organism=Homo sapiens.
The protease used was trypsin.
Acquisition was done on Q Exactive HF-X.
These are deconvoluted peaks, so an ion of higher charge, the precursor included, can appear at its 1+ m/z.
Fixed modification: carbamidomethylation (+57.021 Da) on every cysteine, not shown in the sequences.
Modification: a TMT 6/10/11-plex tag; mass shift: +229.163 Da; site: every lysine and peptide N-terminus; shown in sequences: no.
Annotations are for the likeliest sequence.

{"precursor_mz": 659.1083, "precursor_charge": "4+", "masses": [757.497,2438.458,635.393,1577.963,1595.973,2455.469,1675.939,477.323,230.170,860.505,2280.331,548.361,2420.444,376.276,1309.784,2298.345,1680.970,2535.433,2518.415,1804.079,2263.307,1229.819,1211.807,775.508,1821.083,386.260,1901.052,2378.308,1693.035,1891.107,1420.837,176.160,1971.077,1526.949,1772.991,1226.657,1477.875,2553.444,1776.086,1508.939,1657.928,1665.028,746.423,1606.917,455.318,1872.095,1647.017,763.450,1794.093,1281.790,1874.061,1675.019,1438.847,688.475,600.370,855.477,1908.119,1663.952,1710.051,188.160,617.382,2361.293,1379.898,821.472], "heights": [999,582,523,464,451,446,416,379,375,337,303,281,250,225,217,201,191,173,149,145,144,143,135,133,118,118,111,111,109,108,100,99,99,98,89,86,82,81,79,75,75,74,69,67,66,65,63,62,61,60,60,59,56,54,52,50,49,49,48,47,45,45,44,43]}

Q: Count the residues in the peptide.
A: Number of residues: 15.

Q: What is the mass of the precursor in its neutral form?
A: The expression (m/z − 1.00728) × 4 evaluates to 2632.404 Da.

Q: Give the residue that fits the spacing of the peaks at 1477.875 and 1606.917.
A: A gap of 129.042 fits glutamate (E), residue mass 129.043.

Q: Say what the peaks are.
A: {"376.276": "y1", "477.323": "y2", "548.361": "y3", "635.393": "y4", "763.450": "y5", "860.505": "y6", "688.475": "b2", "855.477": "b3", "1309.784": "b5", "1477.875": "b7", "1606.917": "b8", "617.382": "y4-H2O", "746.423": "y5-NH3", "1226.657": "y10-H3PO4", "1680.970": "y12-H3PO4", "757.497": "b3-H3PO4", "1211.807": "b5-H3PO4", "1379.898": "b7-H3PO4", "1508.939": "b8-H3PO4", "1675.939": "b9-H3PO4", "1772.991": "b10-H3PO4", "1901.052": "b11-H3PO4", "1281.790": "a5", "455.318": "internal-PK", "230.170": "tag ion"}

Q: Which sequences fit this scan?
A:
- TKS[+79.9663]PKPAES[+79.9663]PQSATK: very strong